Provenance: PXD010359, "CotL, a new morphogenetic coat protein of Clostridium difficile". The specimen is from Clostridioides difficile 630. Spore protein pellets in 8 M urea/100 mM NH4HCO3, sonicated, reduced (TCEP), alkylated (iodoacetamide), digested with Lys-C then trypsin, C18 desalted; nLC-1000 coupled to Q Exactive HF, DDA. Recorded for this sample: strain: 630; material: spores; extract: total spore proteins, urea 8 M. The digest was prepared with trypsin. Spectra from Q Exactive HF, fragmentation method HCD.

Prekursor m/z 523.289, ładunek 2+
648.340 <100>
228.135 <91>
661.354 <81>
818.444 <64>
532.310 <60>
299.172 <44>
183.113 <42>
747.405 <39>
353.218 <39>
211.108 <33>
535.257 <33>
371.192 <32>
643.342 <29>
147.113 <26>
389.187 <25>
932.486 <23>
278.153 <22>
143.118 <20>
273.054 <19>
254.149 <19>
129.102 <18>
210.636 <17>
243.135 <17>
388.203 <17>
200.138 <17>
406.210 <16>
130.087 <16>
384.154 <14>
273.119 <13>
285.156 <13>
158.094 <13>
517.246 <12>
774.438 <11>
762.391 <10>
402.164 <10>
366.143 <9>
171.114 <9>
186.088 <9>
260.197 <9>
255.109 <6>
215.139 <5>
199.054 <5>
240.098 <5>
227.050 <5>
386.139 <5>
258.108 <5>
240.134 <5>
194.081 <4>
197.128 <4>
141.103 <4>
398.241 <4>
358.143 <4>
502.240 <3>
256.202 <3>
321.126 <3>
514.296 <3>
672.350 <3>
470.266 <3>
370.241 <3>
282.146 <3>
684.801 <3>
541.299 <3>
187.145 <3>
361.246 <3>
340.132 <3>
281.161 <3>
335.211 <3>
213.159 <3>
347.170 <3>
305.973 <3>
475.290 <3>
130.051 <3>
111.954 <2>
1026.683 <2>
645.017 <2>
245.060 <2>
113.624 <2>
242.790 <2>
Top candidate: LNAVLEQMK (confidence 0.99)
Modifications: none; Molecular formula: C45H80N12O14S; Explained intensity: 60%; Backbone bonds with an ion: 8 of 8; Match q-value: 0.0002; Protein match: Peptidase, M24 family (CD630_26130, Q182U6); Position in protein: 6-14; Precursor neutral mass: 1044.563 Da; Stretches of unproven order: none
Matched peaks:
m/z 129.10: y(1)-H2O
m/z 130.09: y(1)-NH3
m/z 143.12: int AV-CO
m/z 147.11: y(1)
m/z 158.09: int NA-CO
m/z 171.11: int AV
m/z 186.09: int NA
m/z 200.14: a(2)
m/z 211.11: b(2)-NH3
m/z 213.16: int VL
m/z 215.14: int LE-CO
m/z 228.14: b(2)
m/z 240.10: int EQ-H2O
m/z 243.14: int LE
m/z 258.11: int EQ
m/z 278.15: y(2)
m/z 281.16: b(3)-H2O
m/z 282.15: b(3)-NH3
m/z 285.16: int NAV
m/z 299.17: b(3)
m/z 371.19: int LEQ
m/z 388.20: y(3)-H2O
m/z 389.19: y(3)-NH3
m/z 398.24: b(4)
m/z 406.21: y(3)
m/z 517.25: y(4)-H2O
m/z 535.26: y(4)
m/z 648.34: y(5)
m/z 747.41: y(6)
m/z 818.44: y(7)
m/z 932.49: y(8)